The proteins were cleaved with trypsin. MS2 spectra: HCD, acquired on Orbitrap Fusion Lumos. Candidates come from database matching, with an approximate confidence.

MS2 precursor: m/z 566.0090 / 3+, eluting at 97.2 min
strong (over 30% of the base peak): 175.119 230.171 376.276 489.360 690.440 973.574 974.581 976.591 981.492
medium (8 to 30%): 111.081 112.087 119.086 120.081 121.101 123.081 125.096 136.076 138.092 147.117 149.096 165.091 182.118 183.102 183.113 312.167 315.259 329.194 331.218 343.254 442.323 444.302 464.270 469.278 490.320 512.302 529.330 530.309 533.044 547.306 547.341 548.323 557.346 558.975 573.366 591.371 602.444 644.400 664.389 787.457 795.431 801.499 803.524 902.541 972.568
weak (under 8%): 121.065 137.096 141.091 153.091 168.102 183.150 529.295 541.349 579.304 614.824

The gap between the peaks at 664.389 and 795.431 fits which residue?
Spacing 131.042 -> methionine (M), residue mass 131.040.

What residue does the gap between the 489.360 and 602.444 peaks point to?
Peak-to-peak difference 113.084; matches leucine or isoleucine (L/I), residue mass 113.084.

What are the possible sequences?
{"[TMT6plex]-SFTVMADLILK[TMT6plex]": "99%"}

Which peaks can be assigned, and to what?
imm F 120.081; cleaved tag 230.171; y(1) 376.276; b(2) 464.270; y(2) 489.360; b(3)-H2O 547.306; y(8)-H2O²⁺ 557.346; y(3) 602.444; b(4) 664.389; b(5) 795.431; b(7) 981.492

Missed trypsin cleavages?
None.

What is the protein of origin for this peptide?
Photosystem I assembly protein Ycf3 (ycf3, Q31KR8), residues 14 to 24.